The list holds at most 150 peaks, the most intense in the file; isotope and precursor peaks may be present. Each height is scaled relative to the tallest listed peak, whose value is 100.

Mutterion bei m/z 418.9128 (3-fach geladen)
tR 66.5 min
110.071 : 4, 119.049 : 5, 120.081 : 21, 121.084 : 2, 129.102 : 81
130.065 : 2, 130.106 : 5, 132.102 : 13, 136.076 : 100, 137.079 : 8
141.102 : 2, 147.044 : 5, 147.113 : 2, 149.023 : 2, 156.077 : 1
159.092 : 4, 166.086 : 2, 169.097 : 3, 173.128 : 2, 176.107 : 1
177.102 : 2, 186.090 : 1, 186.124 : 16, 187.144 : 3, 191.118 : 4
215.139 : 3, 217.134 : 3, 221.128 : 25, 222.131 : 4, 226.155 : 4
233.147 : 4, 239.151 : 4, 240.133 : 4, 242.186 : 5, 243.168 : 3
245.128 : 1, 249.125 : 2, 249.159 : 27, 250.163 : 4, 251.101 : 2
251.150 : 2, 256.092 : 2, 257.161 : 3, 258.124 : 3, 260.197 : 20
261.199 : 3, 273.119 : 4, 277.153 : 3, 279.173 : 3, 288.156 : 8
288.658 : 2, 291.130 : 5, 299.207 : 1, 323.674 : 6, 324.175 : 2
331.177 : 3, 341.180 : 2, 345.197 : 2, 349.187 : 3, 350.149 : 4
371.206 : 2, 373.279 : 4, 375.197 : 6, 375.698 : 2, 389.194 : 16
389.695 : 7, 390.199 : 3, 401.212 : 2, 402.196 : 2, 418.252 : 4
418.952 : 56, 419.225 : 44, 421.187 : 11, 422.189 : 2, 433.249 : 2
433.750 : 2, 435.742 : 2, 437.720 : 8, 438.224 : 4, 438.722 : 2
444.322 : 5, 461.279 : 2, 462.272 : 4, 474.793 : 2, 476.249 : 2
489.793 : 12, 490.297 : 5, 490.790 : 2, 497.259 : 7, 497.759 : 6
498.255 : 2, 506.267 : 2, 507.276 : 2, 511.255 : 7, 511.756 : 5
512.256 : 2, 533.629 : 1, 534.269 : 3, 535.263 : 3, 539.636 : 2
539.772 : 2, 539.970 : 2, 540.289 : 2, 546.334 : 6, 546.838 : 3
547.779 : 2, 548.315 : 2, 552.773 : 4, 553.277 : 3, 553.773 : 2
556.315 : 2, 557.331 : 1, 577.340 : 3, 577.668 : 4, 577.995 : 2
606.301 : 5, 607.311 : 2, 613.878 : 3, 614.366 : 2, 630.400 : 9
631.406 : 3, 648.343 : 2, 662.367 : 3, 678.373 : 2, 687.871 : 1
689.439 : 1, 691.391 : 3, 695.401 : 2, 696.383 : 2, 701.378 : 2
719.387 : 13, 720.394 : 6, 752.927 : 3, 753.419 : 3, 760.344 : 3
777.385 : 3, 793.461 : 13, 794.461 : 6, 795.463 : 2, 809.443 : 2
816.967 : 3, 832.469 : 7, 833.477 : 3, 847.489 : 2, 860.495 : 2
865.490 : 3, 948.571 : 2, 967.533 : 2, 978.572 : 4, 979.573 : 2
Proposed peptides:
#1 YLGKYWAIKL	near certain, 99%
Modifications: none
Calculated mass: 1253.7172 Da
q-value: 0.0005
Precursor neutral mass: 1253.717 Da
Stretches of unproven order: none
Assignments:
- 132.10: y1
- 260.20: y2
- 373.28: y3
- 187.14: y3 2+
- 444.32: y4
- 630.40: y5
- 793.46: y6
- 461.28: y7 2+
- 978.57: y8
- 489.79: y8 2+
- 546.33: y9 2+
- 277.15: b2
- 462.27: b4
- 242.19: y2-H2O
- 243.17: y2-NH3
- 249.16: a2
- 299.21: int. LGK
- 349.19: int. GKY
- 371.21: int. WAI
- 421.19: int. YWA
- 534.27: int. YWAI
- 535.26: int. GKYW
- 136.08: imm. Y
- 159.09: imm. W
- 137.08: imm. Y 13C
- 250.16: a2 13C
- 261.20: y2 13C
- 422.19: int. YWA 13C
- 490.30: y8 2+ 13C
- 546.84: y9 2+ 13C
- 631.41: y5 13C
- 794.46: y6 13C
- 795.46: y6 13C2
- 979.57: y8 13C

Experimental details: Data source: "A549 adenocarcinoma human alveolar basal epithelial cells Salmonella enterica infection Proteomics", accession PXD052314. Species listed for the study: Escherichia coli and Homo sapiens. The sample: strain: A549; material: cells. Measurement was carried out with no protease digestion. Instrument and fragmentation method: Orbitrap Exploris 480, HCD.